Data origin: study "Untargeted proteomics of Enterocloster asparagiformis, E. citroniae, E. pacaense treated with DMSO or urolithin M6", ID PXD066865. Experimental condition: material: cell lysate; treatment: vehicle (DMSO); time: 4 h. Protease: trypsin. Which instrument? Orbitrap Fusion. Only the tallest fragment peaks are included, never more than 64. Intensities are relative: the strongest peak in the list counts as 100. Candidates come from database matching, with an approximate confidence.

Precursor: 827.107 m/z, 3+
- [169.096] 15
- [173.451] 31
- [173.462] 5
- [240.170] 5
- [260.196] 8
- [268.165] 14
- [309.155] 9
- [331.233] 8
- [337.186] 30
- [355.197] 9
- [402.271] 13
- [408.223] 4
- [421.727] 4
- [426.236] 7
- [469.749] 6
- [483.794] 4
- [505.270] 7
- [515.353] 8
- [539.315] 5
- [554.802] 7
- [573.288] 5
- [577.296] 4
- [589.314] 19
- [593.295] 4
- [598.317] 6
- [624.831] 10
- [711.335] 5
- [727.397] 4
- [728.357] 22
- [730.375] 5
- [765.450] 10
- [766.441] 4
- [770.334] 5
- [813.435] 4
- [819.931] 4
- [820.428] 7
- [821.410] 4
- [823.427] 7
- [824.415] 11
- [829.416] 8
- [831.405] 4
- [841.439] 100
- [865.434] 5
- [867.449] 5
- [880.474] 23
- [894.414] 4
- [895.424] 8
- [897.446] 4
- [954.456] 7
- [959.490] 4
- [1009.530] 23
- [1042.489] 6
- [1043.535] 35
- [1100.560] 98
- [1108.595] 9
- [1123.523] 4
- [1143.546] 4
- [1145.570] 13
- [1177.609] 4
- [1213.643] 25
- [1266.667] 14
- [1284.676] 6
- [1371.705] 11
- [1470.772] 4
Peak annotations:
169.10  int PA
260.20  y2
268.17  int PAV
331.23  y3
355.20  int PAVS
402.27  y4
426.24  int PAVSA
469.75  b8++
505.27  b9++
515.35  y5
539.32  int PAVSAL
554.80  b10++
589.31  b11-H2O++
598.32  b11++
624.83  b12-H2O++
711.34  b6-NH3
728.36  b6
765.45  y7
819.93  y16++
820.43  y16++ iso1
823.43  b7-H2O
824.42  b7-NH3
841.44  b7
880.47  y8
1009.53  b9
1043.54  y9
1100.56  y10
1108.60  b10
1177.61  b11-H2O
1213.64  y11
1266.67  b12
1284.68  y12
1371.71  y13
1470.77  y14
First choice: NKQEDIIPAVSALGYDSYLAAIK (0.99)
PTMs: none | Observed mass: 2478.299 Da | Order taken from the database: N1-I6, S17-Y18, I22-K23